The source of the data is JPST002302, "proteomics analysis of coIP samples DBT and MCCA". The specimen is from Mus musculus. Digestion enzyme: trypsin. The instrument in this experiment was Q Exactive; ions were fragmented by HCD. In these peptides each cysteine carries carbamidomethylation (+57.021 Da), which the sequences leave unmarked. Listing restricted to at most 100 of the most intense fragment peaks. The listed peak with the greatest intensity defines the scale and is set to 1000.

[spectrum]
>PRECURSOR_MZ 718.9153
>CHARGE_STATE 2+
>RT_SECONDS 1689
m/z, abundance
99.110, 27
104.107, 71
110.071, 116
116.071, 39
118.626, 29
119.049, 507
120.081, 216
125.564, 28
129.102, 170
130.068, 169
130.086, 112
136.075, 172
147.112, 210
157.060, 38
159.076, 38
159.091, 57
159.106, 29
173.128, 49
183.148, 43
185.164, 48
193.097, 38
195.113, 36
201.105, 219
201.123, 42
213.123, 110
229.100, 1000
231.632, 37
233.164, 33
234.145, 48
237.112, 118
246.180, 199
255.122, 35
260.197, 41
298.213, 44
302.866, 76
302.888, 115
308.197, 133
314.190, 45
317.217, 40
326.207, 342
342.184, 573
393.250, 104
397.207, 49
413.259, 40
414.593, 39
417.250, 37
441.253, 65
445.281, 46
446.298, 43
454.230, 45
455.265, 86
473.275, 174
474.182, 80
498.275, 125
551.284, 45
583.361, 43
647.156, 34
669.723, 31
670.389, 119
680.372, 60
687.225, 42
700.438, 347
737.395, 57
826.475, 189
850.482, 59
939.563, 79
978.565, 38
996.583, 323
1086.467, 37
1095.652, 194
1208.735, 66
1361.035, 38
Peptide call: [+26.0157]-MALVGLGVSHSVLK, 85%
Modifications: an acetaldehyde adduct on the N-terminus
Monoisotopic mass: 1435.8221 Da
Cleavages seen: 10 of 13
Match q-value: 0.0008
From protein: Cytochrome b-c1 complex subunit 2, mitochondrial (Uqcrc2, Q9DB77)
Location: 218-231
Taxon: Mus musculus
Fragment matches: 110.071 (imm(H)), 129.102 (y1-H2O), 130.068 (a1), 130.086 (y1-NH3), 147.112 (y1), 201.105 (a2), 229.100 (b2), 260.197 (y2), 314.190 (a3), 342.184 (b3), 413.259 (a4), 441.253 (b4), 446.298 (y4), 498.275 (b5), 583.361 (y5), 670.389 (y6), 826.475 (y8), 939.563 (y9), 978.565 (y10-H2O), 996.583 (y10), 1095.652 (y11), 1208.735 (y12)